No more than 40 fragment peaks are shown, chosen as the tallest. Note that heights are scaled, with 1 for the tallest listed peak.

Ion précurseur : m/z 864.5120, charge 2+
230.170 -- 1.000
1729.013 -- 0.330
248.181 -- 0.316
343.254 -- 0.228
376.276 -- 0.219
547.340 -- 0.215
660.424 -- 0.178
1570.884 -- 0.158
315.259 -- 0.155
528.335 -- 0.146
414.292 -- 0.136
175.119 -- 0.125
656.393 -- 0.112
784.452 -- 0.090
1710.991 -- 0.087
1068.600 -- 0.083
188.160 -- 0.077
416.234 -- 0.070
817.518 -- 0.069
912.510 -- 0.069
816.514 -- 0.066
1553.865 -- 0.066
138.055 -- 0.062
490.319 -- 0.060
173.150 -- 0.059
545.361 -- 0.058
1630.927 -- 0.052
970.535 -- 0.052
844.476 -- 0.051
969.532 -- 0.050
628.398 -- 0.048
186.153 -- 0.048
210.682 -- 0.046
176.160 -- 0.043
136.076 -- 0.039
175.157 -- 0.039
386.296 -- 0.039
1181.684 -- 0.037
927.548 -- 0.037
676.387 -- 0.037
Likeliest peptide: (+229.16)-LANQQQGVLGNK(+229.16) - high
PTMs: a TMT 6/10/11-plex tag on the N-terminus and a TMT 6/10/11-plex tag on K12 | Molecular formula: C69[13C]8H132N20[15N]2O22 | Precursor error: -0.1 ppm | Matched intensity: 64% | Cleavages seen: 11 of 11 | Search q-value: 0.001 | Residues the ladder does not order: none
Labelled peaks:
| m/z | ion |
|---|---|
| 230.170 | tag ion |
| 343.254 | b1 |
| 376.276 | y1 |
| 547.340 | y3 |
| 660.424 | y4 |
| 315.259 | a1 |
| 528.335 | b3 |
| 414.292 | b2 |
| 656.393 | b4 |
| 784.452 | b5 |
| 1068.600 | b8 |
| 817.518 | y6 isotope |
| 912.510 | b6 |
| 816.514 | y6 |
| 490.319 | y2 |
| 970.535 | b7 isotope |
| 969.532 | b7 |
| 628.398 | a4 |
| 386.296 | a2 |
| 1181.684 | b9 |
| 927.548 | y7-NH3 |

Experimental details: Digest: trypsin. Spectrometer: Q Exactive. Fragment peaks have been charge-reduced to 1+ wherever their charge could be determined.